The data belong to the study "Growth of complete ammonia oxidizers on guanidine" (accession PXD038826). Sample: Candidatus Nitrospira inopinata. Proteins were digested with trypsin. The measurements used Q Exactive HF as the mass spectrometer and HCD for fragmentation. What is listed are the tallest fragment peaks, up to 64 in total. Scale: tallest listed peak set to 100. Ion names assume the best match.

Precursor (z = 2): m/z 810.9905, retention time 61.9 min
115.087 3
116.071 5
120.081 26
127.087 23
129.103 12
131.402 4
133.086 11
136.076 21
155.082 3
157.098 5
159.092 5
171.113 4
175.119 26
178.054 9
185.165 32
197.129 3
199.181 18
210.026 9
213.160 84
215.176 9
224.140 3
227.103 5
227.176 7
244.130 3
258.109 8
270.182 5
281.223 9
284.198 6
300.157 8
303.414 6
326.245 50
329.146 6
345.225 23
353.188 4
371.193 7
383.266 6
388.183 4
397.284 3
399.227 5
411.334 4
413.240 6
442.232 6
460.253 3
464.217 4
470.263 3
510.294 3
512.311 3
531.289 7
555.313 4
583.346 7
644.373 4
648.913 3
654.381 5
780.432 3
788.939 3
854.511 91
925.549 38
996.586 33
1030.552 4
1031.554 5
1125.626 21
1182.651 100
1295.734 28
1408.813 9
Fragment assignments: 175.119: y1 +R, 345.225: y3 +AV, 460.253: y4 +D, 531.289: y5 +A, 644.373: y6 +I, 854.511: y8 +PL, 925.549: y9 +A, 996.586: y10 +A, 1125.626: y11 +E, 1182.651: y12 +G, 1295.734: y13 +I, 1408.813: y14 +L, 213.160: b2 +LV, 326.245: b3 +L, 185.165: a2, 171.113: int(IG), 199.181: int(LI-CO), 227.176: int(LI), 258.109: int(GEA), 284.198: int(LIG), 300.157: int(IGE), 329.146: int(GEAA), 371.193: int(IGEA), 383.266: int(VLIG), 413.240: int(LIGE), 510.294: int(PLIAD)
Best candidate: LVLIGEAAPLIADAVR, probability 0.99
PTMs: none | Calculated mass: 1619.9610 Da | Error: +3.3 ppm | Cleavages seen: 12 of 15 | Protein: UDP-N-acetylmuramoylalanine--D-glutamate ligase (murD, A0A0S4KQ41) | Protein's organism: Candidatus Nitrospira | Measured neutral mass: 1619.966 Da | Residues whose order the peaks leave open: L1-V2, P9-L10, A14-V15